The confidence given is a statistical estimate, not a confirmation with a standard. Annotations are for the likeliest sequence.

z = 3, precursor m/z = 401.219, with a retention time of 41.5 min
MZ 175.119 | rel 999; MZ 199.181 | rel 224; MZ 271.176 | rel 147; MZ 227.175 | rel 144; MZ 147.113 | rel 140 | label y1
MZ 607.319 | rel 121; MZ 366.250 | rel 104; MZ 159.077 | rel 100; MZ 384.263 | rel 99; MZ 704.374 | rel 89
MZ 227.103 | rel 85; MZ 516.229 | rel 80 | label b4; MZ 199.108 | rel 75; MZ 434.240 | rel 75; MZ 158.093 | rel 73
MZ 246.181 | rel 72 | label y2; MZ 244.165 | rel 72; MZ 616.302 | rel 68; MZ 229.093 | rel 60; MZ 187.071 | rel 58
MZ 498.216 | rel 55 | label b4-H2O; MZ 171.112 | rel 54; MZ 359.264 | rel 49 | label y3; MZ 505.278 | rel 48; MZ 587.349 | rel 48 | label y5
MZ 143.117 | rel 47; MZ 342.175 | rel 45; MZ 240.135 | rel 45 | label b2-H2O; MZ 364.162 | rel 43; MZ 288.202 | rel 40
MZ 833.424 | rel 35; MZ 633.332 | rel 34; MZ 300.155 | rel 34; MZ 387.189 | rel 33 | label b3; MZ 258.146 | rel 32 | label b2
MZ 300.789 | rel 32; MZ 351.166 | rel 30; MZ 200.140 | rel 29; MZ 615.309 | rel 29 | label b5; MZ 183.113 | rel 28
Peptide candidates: {"KEEEVNNLVK": 0.99}
Molecular formula: C51H88N14O19 | Calculated monoisotopic mass: 1200.6350 Da | Explained intensity: 16% | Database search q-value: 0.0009 | Observed mass: 1200.635 Da

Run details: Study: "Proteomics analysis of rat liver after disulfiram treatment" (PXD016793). Material from Rattus norvegicus was analysed. Experimental condition: strain: Sprague-Dawley; material: liver; treatment: none (standard diet alone); dose: 0 mg/kg body weight; medium: standard diet; time: 12 weeks. Protease: trypsin. Fragment spectra were generated by HCD and measured on Q Exactive.